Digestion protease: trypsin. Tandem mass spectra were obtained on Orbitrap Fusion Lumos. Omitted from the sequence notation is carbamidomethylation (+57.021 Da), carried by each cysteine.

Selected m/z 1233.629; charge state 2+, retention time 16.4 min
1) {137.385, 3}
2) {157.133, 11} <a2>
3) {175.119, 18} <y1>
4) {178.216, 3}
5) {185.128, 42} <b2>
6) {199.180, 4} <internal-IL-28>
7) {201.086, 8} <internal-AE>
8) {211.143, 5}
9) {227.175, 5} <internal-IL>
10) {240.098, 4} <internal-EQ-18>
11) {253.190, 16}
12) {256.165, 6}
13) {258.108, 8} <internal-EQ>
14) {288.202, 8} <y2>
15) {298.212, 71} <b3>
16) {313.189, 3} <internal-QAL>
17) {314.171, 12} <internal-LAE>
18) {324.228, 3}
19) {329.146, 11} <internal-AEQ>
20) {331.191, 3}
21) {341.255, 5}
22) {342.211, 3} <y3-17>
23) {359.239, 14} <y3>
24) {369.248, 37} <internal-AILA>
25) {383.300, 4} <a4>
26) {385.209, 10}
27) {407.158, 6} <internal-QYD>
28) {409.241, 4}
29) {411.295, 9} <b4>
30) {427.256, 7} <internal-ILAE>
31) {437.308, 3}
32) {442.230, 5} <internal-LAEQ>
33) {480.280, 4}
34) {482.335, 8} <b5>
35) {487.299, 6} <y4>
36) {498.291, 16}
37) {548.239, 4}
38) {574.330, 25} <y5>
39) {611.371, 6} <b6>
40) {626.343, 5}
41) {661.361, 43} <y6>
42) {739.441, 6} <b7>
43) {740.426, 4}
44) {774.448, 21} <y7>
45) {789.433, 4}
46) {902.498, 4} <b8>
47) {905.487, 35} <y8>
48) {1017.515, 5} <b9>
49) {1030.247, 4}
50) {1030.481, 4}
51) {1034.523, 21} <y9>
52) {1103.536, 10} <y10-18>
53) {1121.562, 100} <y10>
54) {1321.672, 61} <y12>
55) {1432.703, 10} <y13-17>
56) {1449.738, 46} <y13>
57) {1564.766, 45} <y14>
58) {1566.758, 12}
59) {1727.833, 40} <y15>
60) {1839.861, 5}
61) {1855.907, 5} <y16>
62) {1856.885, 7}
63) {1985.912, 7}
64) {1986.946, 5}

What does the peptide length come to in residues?
It has 22 residues.

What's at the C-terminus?
Arginine, written R.

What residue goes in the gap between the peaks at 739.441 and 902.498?
The separation is 163.057, consistent with tyrosine (Y) at residue mass 163.063.

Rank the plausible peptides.
LAILAEQYDQSISEMLSSQALR, 0.99

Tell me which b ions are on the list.
b2, b3, b4, b5, b6, b7, b8 and b9.

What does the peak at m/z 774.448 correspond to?
The annotation at m/z 774.448 is y7, which stands for the last 7 residues (LSSQALR), charge 1+.

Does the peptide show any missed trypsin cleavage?
Zero missed sites.

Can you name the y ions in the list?
y1, y2, y3, y4, y5, y6, y7, y8, y9, y10, y12, y13, y14, y15 and y16.